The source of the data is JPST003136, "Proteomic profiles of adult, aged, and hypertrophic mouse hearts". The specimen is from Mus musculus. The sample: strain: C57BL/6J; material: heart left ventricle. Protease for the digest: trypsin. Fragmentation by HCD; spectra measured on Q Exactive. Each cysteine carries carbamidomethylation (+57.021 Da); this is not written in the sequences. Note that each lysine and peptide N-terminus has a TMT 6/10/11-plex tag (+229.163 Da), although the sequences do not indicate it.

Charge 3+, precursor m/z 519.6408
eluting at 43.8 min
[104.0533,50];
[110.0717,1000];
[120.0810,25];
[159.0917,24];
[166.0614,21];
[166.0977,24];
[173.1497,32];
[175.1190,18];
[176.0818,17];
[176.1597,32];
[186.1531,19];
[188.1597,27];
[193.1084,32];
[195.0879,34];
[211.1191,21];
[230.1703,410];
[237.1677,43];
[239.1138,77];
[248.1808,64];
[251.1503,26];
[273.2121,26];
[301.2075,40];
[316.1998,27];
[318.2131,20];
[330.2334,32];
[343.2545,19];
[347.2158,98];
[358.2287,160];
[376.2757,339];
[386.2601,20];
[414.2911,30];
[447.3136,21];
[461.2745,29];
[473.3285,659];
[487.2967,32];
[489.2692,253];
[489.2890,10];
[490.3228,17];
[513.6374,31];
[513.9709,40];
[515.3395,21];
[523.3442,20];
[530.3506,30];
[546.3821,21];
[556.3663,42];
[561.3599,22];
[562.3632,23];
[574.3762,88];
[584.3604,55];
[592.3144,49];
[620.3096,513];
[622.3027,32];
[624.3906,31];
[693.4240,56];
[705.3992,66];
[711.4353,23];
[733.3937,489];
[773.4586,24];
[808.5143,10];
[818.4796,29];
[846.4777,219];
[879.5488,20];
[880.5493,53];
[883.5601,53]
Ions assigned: 376.2757 (y1 +K); 473.3285 (y2 +P); 237.1677 (y2^2); 574.3762 (y3 +T); 711.4353 (y4 +H); 358.2287 (b1 +Q); 489.2692 (b2 +M); 620.3096 (b3 +M); 733.3937 (b4 +L); 846.4777 (b5 +I); 556.3663 (y3-H2O); 693.4240 (y4-H2O); 347.2158 (y4-H2O^2); 330.2334 (a1); 461.2745 (a2); 592.3144 (a3); 705.3992 (a4); 818.4796 (a5); 513.6374 (precursor-H2O^3); 211.1191 (internal HT-CO); 239.1138 (internal HT); 251.1503 (internal IH); 104.0533 (imm(M)); 110.0717 (imm(H)); 230.1703 (whole tag); 513.9709 (precursor-H2O^3 13C)
ID: QMMLIHTPK
Chance of being right: 99%
Error: +1.4 ppm
Share of listed intensity explained: 82%
Backbone bonds with an ion: 8 of 8
Order taken from the database: none